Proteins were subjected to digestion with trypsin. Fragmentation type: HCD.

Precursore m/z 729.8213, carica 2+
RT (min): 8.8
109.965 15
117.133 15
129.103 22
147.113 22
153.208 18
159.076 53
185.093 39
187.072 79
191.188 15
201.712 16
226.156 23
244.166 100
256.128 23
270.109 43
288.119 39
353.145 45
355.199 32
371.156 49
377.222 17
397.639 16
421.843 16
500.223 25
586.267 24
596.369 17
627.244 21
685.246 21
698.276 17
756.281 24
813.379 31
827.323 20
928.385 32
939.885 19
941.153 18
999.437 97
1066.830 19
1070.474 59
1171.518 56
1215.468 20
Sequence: DATTAADSSHEEPK
Probability: 99%
Modified residues: none; Precursor mass error: +0.7 ppm; Bonds covered: 7 of 13; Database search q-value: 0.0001; Precursor neutral mass: 1457.628 Da; Order not fixed by the main ion series: D1-A2, A6-D7, S8-E12
Assignments:
| m/z | ion |
|---|---|
| 129.103 | y_1-H2O |
| 147.113 | y_1 |
| 159.076 | a_2 |
| 187.072 | b_2 |
| 226.156 | y_2-H2O |
| 244.166 | y_2 |
| 270.109 | b_3-H2O |
| 288.119 | b_3 |
| 355.199 | y_3-H2O |
| 371.156 | b_4-H2O |
| 500.223 | y_9++ |
| 586.267 | y_11++ |
| 813.379 | y_7 |
| 999.437 | y_9 |
| 1070.474 | y_10 |
| 1171.518 | y_11 |
| 1215.468 | b_12 |